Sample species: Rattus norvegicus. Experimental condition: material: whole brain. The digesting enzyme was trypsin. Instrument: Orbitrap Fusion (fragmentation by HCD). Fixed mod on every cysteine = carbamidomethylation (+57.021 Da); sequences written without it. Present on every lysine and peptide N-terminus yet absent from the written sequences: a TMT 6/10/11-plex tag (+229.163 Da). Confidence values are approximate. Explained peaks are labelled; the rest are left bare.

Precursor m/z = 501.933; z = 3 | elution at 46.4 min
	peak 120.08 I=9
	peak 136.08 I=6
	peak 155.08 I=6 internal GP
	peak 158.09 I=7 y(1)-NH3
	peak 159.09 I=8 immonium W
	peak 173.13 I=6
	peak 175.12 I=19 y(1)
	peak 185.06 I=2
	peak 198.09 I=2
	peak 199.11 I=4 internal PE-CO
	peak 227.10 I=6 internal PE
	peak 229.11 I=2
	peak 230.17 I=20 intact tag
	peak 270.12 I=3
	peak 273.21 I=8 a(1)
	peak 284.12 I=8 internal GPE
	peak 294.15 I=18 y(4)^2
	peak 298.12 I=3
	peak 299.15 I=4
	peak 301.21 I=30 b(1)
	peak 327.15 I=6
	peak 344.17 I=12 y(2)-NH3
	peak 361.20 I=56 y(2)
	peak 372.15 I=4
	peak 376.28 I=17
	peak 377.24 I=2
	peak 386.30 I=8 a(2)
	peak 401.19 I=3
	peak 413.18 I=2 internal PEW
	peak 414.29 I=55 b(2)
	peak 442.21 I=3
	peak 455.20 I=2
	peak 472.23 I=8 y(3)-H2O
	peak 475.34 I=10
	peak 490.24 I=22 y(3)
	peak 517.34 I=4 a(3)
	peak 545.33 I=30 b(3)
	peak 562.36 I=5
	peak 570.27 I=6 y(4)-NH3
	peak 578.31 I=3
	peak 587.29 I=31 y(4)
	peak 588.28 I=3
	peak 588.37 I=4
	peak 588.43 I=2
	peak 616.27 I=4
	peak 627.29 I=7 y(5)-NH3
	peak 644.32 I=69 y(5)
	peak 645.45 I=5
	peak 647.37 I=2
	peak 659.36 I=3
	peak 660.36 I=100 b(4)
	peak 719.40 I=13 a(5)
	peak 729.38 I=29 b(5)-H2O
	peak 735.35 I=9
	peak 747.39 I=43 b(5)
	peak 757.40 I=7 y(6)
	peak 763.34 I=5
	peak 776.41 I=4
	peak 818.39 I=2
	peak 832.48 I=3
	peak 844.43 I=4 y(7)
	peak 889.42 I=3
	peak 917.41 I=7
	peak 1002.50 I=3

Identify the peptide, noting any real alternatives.
ALMDSLGPEWR
How sure: 0.99

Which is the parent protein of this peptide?
Mitochondrial import receptor subunit TOM34 (Tomm34, Q3KRD5), residues 131 to 141.

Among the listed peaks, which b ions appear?
b1, b2, b3, b4 and b5.